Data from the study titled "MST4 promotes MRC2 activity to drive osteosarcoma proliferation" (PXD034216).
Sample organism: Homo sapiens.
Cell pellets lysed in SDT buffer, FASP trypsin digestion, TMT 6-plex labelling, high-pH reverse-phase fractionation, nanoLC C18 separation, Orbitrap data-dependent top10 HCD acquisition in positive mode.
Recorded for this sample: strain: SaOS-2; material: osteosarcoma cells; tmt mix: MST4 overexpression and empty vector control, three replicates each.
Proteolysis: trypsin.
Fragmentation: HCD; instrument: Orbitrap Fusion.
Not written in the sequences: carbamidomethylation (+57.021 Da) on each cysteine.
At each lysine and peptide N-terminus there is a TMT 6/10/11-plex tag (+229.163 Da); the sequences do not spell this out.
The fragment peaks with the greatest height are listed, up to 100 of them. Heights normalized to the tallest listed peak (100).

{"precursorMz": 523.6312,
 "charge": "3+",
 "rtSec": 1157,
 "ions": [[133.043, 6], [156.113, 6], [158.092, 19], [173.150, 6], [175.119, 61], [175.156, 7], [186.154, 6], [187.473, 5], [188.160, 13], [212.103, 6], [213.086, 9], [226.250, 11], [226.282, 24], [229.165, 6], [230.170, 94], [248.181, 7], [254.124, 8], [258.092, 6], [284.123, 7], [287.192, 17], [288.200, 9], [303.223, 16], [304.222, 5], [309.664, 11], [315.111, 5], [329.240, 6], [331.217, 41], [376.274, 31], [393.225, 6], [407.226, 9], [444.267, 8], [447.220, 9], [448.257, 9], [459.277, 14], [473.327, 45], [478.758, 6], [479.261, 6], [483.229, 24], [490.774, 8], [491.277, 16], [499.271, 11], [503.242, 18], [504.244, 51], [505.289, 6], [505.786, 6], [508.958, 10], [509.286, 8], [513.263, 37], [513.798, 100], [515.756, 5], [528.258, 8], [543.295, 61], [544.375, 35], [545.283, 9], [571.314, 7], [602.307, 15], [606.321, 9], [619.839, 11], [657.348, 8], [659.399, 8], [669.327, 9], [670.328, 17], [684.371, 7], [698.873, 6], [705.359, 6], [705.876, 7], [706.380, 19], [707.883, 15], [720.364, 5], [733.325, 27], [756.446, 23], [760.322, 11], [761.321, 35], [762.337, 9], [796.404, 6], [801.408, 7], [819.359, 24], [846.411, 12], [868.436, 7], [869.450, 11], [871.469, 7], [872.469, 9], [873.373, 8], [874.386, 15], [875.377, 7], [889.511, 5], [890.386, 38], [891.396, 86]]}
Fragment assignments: [(230.17, "intact tag"), (284.12, "internal-PDA"), (303.22, "a1"), (331.22, "b1"), (376.27, "y1"), (407.23, "b5++"), (448.26, "y6-NH3++"), (473.33, "y2"), (483.23, "internal-PN(+0.98)NR"), (505.29, "y7-NH3++"), (505.79, "y7-NH3++ iso1"), (513.26, "b7++"), (513.80, "y7++"), (543.30, "b3"), (544.38, "y3"), (571.31, "y8++"), (619.84, "y9++"), (657.35, "b4"), (659.40, "y4"), (756.45, "y5"), (796.40, "b5-NH3")]
Potential peptides:
* TPN(+0.98)NRPDAPK (98%)
Theoretical neutral mass: 1567.8724 Da | Precursor error: -0.4 ppm | Explained intensity: 40% | Precursor neutral mass: 1567.872 Da | Stretches of unproven order: none